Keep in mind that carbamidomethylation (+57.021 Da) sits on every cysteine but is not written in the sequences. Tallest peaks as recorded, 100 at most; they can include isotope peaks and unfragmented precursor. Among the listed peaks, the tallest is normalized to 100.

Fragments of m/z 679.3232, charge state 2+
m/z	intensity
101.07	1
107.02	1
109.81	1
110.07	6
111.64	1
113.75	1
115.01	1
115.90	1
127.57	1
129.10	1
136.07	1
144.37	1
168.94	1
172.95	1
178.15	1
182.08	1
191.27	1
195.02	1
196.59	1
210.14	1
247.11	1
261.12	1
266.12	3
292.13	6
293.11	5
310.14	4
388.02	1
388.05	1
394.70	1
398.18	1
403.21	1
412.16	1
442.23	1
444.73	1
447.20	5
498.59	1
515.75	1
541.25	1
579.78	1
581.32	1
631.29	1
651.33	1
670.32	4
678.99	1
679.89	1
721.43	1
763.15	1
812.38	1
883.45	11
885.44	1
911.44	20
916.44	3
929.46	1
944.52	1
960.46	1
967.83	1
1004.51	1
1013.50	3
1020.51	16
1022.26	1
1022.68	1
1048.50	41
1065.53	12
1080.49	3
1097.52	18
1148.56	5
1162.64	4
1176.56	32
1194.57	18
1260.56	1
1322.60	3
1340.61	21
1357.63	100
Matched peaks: 101.07 -> imm Q | 110.07 -> imm H | 136.07 -> imm Y | 182.08 -> y1 | 261.12 -> b2 | 266.12 -> int(HQ) | 292.13 -> y2-H2O | 293.11 -> y2-NH3 | 310.14 -> y2 | 398.18 -> b3 | 447.20 -> y3 | 515.75 -> b10-H2O++ | 579.78 -> b11-H2O++ | 670.32 -> p-H2O++ | 812.38 -> b8 | 883.45 -> a9 | 911.44 -> b9 | 960.46 -> y9 | 1020.51 -> a10 | 1048.50 -> b10 | 1080.49 -> y10-NH3 | 1097.52 -> y10 | 1148.56 -> a11 | 1176.56 -> b11 | 1194.57 -> y11 | 1357.63 -> p
Call: YPHRGSGGVHQY
Chance of being right: 0.99
Chemical formula: C60H84N20O17
Mass error: -0.4 ppm
Matched intensity: 81%
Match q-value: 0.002
Protein: Histone-lysine N-methyltransferase SETD5 (SETD5, Q9C0A6)
Protein positions: 1414-1425
Observed mass: 1356.632 Da

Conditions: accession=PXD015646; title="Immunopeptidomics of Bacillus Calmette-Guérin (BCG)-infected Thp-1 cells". The study looks for mycobacterial peptides presented by HLA molecules on THP-1 macrophages infected with BCG, to find new tuberculosis vaccine antigens. HLA class I (W6/32) peptides were eluted from infected cells under several conditions (live or heat-killed BCG, with or without IFN-gamma plus anti-IL10, harvested at 1 or 7 days). Each sample was split into two HPLC fraction pools. Sample conditions: organism: Homo sapiens infected with Mycobacterium bovis BCG; strain: THP-1; material: macrophage-like cells (PMA-differentiated); treatment: infection with BCG-GFP; extract: HLA class I-bound peptides (W6/32 immunoprecipitation); fraction: pooled odd HPLC fractions. Was there a digestion step? No, the peptides were measured without protease treatment. Tandem mass spectra were obtained on Orbitrap Fusion Lumos.